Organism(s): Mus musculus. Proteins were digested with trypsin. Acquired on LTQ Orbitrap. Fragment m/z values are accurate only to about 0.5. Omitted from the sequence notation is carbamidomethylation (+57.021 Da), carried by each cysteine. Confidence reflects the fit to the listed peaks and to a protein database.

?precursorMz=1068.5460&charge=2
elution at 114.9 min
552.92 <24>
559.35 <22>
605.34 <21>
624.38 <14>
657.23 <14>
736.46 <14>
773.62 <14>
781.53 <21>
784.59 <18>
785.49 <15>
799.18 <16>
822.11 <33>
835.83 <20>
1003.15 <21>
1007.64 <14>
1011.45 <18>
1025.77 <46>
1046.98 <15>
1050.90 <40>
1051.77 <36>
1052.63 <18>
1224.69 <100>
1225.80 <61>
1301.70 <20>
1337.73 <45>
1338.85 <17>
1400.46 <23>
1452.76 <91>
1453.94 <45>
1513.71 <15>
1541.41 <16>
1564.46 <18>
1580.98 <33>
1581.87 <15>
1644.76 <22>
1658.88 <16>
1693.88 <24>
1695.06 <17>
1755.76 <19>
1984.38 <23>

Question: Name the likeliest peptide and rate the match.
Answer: IEAELQDICNDVLELLDK[Label:13C(6)]
Certainty: secure

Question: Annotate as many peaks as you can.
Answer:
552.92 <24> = ?
559.35 <22> = ?
605.34 <21> = y5-H2O
624.38 <14> = ?
657.23 <14> = ?
736.46 <14> = y6
773.62 <14> = ?
781.53 <21> = b7-H2O
784.59 <18> = ?
785.49 <15> = ?
799.18 <16> = b7
822.11 <33> = ?
835.83 <20> = y7
1003.15 <21> = y17-H2O++
1007.64 <14> = ?
1011.45 <18> = ?
1025.77 <46> = ?
1046.98 <15> = ?
1050.90 <40> = ?
1051.77 <36> = ?
1052.63 <18> = ?
1224.69 <100> = y10
1225.80 <61> = y10 iso1
1301.70 <20> = b11
1337.73 <45> = y11
1338.85 <17> = y11 iso1
1400.46 <23> = b12
1452.76 <91> = y12
1453.94 <45> = y12 iso1
1513.71 <15> = b13
1541.41 <16> = ?
1564.46 <18> = ?
1580.98 <33> = y13
1581.87 <15> = y13 iso1
1644.76 <22> = ?
1658.88 <16> = ?
1693.88 <24> = y14
1695.06 <17> = y14 iso1
1755.76 <19> = b15
1984.38 <23> = ?

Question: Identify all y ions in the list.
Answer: y6, y7, y10, y11, y12, y13 and y14.

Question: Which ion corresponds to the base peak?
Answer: m/z 1224.69 corresponds to y10, i.e. the last 10 residues (CNDVLELLDK), charge 1+.